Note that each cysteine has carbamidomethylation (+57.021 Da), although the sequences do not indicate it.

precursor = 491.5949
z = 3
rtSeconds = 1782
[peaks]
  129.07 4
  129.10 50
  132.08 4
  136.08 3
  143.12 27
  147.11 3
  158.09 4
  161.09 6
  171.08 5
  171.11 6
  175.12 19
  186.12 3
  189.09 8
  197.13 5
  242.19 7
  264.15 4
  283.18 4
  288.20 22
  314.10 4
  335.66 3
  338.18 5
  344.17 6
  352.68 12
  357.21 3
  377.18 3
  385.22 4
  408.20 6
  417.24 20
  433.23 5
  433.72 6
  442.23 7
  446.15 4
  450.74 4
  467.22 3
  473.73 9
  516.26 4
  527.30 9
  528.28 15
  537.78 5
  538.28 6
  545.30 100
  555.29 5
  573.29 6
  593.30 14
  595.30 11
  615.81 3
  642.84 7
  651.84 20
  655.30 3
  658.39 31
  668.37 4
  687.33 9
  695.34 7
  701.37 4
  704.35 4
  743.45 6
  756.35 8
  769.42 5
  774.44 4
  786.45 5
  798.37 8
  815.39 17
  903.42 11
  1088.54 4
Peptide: LKN[Deamidated]SENQIQELR, probability 0.95
Calculated mass: 1471.7631 Da; Precursor mass error: -0.1 ppm; Matched intensity: 51%; Taxon: Dicentrarchus labrax; Measured neutral mass: 1471.763 Da
Peak identities: [(158.09, "y1-NH3"), (175.12, "y1"), (242.19, "b2"), (264.15, "y4-H2O++"), (288.20, "y2"), (335.66, "b6-NH3++"), (344.17, "b6++"), (357.21, "b3"), (408.20, "b7++"), (417.24, "y3"), (442.23, "y7-NH3++"), (446.15, "internal N[Deamidated]SEN"), (527.30, "y4-H2O"), (528.28, "y4-NH3"), (545.30, "y4"), (573.29, "b5"), (593.30, "b10++"), (658.39, "y5"), (687.33, "b6"), (769.42, "y6-NH3"), (786.45, "y6"), (815.39, "b7")]

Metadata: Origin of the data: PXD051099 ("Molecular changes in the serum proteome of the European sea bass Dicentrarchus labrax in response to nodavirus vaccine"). The sample derives from Dicentrarchus labrax. Sample conditions: material: blood serum. For digestion, trypsin was used. The instrument was Orbitrap Exploris 480.